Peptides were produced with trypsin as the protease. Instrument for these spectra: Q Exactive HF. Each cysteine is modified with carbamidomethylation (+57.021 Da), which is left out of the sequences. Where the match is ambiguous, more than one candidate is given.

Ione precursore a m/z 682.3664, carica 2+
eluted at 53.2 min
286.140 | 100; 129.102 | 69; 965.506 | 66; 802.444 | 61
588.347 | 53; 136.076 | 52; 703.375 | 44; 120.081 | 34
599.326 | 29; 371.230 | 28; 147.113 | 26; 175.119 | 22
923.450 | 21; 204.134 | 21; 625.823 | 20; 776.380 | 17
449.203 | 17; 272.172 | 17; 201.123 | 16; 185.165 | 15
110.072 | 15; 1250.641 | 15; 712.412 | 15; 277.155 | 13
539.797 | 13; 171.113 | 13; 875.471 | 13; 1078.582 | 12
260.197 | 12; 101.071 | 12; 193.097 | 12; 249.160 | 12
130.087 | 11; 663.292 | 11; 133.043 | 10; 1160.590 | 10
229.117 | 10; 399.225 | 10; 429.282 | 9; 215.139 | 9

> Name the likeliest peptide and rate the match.
- IGDLYVDLRDGK	99%

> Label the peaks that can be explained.
y1 (147.113), y2 (204.134), y5 (588.347), y6 (703.375), y7 (802.444), y8 (965.506), y9 (1078.582), y9^2 (539.797), y11 (1250.641), y11^2 (625.823), b2 (171.113), b3 (286.140), b4 (399.225), b7 (776.380), b10 (1160.590), y1-H2O (129.102), y1-NH3 (130.087), a4 (371.230), internal DL-CO (201.123), internal DL (229.117), internal LY-CO (249.160), internal LY (277.155), internal GDLY (449.203), imm(Y) (136.076)

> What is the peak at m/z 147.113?
Ion: y1. m/z: 147.113. Corresponds to the last residue (K), charge 1+.